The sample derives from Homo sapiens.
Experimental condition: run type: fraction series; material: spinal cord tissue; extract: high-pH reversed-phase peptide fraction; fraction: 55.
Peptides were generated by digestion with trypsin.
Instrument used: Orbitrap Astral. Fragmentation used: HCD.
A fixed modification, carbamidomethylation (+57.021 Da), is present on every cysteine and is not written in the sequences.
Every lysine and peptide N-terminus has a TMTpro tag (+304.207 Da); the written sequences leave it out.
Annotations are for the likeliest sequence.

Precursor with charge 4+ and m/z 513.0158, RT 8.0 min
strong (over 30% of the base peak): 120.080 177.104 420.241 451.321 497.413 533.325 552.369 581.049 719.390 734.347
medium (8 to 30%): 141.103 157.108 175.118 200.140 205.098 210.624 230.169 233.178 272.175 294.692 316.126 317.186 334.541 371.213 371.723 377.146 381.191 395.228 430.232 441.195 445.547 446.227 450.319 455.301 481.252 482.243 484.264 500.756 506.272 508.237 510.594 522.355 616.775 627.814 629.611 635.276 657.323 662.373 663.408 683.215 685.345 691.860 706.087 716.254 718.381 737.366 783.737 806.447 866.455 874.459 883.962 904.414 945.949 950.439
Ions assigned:
m/z 451.32: y1+
m/z 552.37: y2+
m/z 420.24: b1+
m/z 533.33: b2+
m/z 662.37: b3+
m/z 719.39: b4+
m/z 866.46: b5+
m/z 663.41: y3-NH3+
m/z 657.32: y8-NH3++
m/z 685.35: y9-H2O++
m/z 120.08: Imm-F
Plausible peptides:
1) DIEGFMEENQTK (99%)
Elemental formula: C76[13C]14H143N17[15N]4O30S; Matched intensity: 33%; Bonds covered: 7 of 11; Organism: Homo sapiens; Neutral mass: 2048.034 Da; Residues whose order the peaks leave open: M6-Q10